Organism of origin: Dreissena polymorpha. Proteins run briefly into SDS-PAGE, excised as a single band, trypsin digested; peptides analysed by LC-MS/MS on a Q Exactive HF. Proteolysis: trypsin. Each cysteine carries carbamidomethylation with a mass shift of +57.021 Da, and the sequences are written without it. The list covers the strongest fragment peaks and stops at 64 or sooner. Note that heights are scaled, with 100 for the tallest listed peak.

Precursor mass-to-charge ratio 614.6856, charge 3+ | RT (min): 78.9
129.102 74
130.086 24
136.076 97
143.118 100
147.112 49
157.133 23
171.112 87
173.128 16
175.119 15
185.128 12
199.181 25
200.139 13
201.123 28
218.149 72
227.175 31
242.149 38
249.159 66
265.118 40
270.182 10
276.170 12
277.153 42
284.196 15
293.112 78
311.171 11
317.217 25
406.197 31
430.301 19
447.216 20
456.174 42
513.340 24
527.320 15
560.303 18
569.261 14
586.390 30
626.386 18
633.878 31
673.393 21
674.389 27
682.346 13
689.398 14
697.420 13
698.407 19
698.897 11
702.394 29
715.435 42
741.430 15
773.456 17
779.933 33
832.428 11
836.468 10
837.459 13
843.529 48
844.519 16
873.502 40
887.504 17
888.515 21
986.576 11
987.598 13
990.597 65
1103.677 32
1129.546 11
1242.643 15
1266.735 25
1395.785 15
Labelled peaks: 147.112 [y(1)] | 218.149 [y(2)] | 317.217 [y(3)] | 430.301 [y(4)] | 586.390 [y(6)] | 715.435 [y(7)] | 843.529 [y(8)] | 990.597 [y(9)] | 1103.677 [y(10)] | 1266.735 [y(11)] | 633.878 [y(11)++] | 1395.785 [y(12)] | 779.933 [y(13)++] | 836.468 [y(14)++] | 171.112 [b(2)] | 284.196 [b(3)] | 129.102 [y(1)-H2O] | 130.086 [y(1)-NH3] | 200.139 [y(2)-H2O] | 201.123 [y(2)-NH3] | 697.420 [y(7)-H2O] | 143.118 [a(2)] | 157.133 [int(AI-CO)] | 185.128 [int(AI)] | 249.159 [int(IY-CO)] | 265.118 [int(YE-CO)] | 270.182 [int(GVL)] | 276.170 [int(FK)] | 277.153 [int(IY)] | 293.112 [int(YE)] | 406.197 [int(IYE)] | 456.174 [int(YEY)] | 569.261 [int(IYEY)] | 136.076 [Imm-Y]
Likeliest peptide: VAIYEYLFKEGVLVAK (firm, 99%)
Mods: none | Calculated monoisotopic mass: 1841.0339 Da | Precursor mass error: +0.6 ppm | Explained intensity: 70% | Cleavages seen: 13 of 15 | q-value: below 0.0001 | Protein: Plectin/eS10 N-terminal domain-containing protein (DPMN_001113, A0A9D4MJB4) | Residues: 9-24